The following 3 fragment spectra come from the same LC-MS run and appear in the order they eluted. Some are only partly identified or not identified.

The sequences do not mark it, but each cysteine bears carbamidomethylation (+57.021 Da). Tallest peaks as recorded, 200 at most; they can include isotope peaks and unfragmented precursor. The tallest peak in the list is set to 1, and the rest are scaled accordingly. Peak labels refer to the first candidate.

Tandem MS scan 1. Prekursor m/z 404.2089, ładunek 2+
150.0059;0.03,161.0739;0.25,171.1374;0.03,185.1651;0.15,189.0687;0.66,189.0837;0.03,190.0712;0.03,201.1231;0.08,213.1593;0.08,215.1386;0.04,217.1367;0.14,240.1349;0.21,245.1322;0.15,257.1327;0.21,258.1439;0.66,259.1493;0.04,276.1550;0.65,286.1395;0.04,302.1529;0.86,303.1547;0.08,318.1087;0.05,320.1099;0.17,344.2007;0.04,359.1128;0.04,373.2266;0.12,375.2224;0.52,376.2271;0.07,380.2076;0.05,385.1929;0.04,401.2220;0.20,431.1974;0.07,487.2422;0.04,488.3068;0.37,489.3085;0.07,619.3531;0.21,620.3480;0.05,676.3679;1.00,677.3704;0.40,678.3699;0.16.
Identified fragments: none
ID: none found

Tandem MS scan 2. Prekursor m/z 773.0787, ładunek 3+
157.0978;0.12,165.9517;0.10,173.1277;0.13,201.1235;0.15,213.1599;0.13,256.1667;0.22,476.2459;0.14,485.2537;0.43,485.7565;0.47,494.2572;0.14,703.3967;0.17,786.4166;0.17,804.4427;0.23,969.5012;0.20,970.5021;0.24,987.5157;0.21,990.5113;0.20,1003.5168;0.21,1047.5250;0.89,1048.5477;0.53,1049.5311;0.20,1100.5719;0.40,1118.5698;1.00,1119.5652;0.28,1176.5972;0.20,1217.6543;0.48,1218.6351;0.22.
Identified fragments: none
ID: no confident match

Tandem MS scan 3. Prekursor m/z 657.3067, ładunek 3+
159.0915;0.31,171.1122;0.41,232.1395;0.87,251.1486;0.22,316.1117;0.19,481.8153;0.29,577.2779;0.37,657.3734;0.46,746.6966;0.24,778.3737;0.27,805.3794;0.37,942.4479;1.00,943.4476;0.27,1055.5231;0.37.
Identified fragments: none
ID: not identified

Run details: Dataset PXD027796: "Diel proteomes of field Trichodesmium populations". Recorded for this sample: organism: Trichodesmium; material: colonies of mixed morphology; setting: open ocean surface, subtropical Atlantic; extract: SDS protein extract, tryptic digest. Proteins were subjected to digestion with trypsin. Data acquired on Q Exactive HF.